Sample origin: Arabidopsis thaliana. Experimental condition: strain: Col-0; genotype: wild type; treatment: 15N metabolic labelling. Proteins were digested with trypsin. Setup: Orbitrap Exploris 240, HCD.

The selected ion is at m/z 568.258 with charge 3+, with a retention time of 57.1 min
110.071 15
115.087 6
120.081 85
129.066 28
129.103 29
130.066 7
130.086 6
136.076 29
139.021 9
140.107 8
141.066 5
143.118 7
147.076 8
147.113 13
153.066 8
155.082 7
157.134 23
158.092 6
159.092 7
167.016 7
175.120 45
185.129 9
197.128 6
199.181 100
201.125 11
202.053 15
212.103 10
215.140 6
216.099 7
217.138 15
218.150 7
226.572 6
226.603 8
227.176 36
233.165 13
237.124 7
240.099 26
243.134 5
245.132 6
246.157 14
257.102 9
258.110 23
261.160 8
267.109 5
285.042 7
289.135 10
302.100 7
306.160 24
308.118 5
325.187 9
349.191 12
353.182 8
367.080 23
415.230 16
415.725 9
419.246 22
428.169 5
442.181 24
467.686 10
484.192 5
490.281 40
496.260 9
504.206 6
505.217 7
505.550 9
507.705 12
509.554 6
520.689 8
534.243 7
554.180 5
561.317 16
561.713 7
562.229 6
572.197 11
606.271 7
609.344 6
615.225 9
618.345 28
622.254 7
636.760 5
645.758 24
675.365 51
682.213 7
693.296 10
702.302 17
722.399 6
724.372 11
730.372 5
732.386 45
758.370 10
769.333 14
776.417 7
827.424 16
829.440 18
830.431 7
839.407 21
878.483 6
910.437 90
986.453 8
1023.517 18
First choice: MLFDGEIQYNMDAR
Certainty: fairly high, 90%
PTMs: none
Formula: C73H111N19O24S2
Calculated mass: 1701.7491 Da
Explained intensity: 15%
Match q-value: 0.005
Precursor neutral mass: 1701.752 Da
Peak annotations: {"120.081": "imm F", "136.076": "imm Y", "158.092": "y1-NH3", "175.120": "y1", "217.138": "a2", "245.132": "b2", "246.157": "y2", "606.271": "y5", "693.296": "b6", "769.333": "y6"}